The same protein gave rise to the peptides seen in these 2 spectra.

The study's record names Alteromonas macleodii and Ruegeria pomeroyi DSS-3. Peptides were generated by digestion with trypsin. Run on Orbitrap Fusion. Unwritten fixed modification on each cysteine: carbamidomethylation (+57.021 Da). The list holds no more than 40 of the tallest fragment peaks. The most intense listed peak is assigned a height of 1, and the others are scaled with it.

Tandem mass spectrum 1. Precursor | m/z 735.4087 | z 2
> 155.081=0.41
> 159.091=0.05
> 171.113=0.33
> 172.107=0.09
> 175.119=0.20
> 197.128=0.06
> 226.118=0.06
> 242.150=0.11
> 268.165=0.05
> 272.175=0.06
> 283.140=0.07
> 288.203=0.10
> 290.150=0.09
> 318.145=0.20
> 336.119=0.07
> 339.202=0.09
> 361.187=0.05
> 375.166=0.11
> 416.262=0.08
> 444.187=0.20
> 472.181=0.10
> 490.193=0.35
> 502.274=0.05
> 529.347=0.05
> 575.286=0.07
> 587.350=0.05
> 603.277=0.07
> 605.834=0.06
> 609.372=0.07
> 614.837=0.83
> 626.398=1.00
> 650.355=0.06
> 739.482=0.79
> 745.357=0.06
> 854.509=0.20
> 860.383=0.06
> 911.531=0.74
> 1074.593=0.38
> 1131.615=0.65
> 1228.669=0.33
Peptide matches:
1. LGAPGYGDLPLQLR | 99%
What each peak is:
- 175.119: y1
- 288.203: y2
- 416.262: y3
- 529.347: y4
- 626.398: y5
- 739.482: y6
- 854.509: y7
- 911.531: y8
- 1074.593: y9
- 1131.615: y10
- 1228.669: y11
- 614.837: y11++
- 650.355: y12++
- 171.113: b2
- 242.150: b3
- 339.202: b4
- 609.372: y5-NH3
- 605.834: y11-H2O++
- 155.081: int(PG)
- 226.118: int(GAP)
- 283.140: int(GAPG)
- 318.145: int(PGY)
- 336.119: int(YGD)
- 375.166: int(PGYG)
- 490.193: int(PGYGD)
- 603.277: int(PGYGDL)

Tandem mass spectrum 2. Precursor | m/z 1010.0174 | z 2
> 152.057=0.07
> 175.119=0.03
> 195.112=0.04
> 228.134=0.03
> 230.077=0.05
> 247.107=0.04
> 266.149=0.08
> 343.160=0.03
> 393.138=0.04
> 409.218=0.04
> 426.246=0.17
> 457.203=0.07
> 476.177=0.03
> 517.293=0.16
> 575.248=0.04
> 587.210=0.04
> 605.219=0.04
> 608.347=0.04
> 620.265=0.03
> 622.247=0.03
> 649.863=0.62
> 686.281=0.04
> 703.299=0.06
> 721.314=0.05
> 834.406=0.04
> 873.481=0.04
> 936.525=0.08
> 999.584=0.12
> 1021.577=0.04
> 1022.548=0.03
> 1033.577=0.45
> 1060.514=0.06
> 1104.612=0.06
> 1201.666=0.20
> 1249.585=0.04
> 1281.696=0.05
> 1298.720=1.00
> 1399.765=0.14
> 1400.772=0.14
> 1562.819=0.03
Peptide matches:
1. AGVNDYTPPAPPAGTALPGPR | 98%
What each peak is:
- 175.119: y1
- 426.246: y4
- 936.525: y10
- 1033.577: y11
- 517.293: y11++
- 1104.612: y12
- 1201.666: y13
- 1298.720: y14
- 649.863: y14++
- 1399.765: y15
- 1562.819: y16
- 228.134: b3
- 457.203: b5
- 620.265: b6
- 721.314: b7
- 409.218: y4-NH3
- 1281.696: y14-NH3
- 703.299: b7-H2O
- 195.112: int(PP)
- 230.077: int(ND)
- 266.149: int(PPA)
- 393.138: int(NDY)
- 1400.772: y15 13C

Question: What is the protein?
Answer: Cytochrome c-type biogenesis protein CycH (cycH, Q5LQY3, Ruegeria pomeroyi).

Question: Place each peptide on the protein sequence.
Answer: LGAPGYGDLPLQLR (115-128), AGVNDYTPPAPPAGTALPGPR (303-323).

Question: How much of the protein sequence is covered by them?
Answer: 35 of its 411 residues (9%).